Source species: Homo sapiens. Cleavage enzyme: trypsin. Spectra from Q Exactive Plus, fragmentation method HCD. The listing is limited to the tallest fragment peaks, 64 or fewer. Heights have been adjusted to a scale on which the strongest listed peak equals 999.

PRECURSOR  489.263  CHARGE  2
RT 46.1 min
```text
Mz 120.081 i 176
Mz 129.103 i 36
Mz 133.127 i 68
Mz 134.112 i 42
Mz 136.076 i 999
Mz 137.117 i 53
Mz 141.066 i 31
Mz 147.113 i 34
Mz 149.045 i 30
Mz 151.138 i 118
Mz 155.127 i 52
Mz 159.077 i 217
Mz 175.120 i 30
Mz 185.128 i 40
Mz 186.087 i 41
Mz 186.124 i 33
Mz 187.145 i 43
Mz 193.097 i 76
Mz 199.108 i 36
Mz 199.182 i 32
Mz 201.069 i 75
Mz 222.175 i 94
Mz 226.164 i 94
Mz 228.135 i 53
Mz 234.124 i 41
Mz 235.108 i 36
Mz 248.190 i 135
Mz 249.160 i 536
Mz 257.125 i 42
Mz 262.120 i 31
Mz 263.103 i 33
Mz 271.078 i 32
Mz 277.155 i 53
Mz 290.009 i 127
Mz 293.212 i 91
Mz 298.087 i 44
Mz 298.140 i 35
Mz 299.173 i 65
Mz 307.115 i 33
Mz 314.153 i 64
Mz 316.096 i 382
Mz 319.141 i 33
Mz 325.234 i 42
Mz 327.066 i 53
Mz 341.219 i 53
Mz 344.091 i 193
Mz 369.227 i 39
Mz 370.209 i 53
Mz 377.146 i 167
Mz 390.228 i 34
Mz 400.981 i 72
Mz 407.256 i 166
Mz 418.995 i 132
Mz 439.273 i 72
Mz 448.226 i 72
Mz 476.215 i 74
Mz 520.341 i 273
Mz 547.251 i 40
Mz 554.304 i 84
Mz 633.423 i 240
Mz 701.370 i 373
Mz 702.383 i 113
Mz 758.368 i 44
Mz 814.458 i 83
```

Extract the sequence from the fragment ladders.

Given a precursor m/z of 489.263 and a charge of 2+, the neutral mass equals 976.511 Da.

We read the y series from the C-terminus, starting from water plus a proton (19.018):
y1 155.127: +136.109 = K(+8.01)
y2 226.164: +71.037 = A
y3 325.234: +99.070 = V
y4 439.273: +114.039 = N
y5 554.304: +115.031 = D
y6 701.370: +147.066 = F
y7 814.458: +113.088 = L/I
The whole peptide (MH+) lies 163.06 above the last y ion, matching Y

It matches YIFDNVAK[Label:13C(6)15N(2)], which is 976.511 Da by calculation. Caveat: nothing in these steps tells L from I.

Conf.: 0.99
Peak identities:
y1 +K[Label:13C(6)15N(2)] 155.127
y2 +A 226.164
y3 +V 325.234
y4 +N 439.273
y5 +D 554.304
y6 +F 701.370
y7 +I 814.458
b2 +YI 277.155
y1-H2O 137.117
a2 249.160
internal FDN 377.146
internal FDNV 476.215
immonium F 120.081
immonium Y 136.076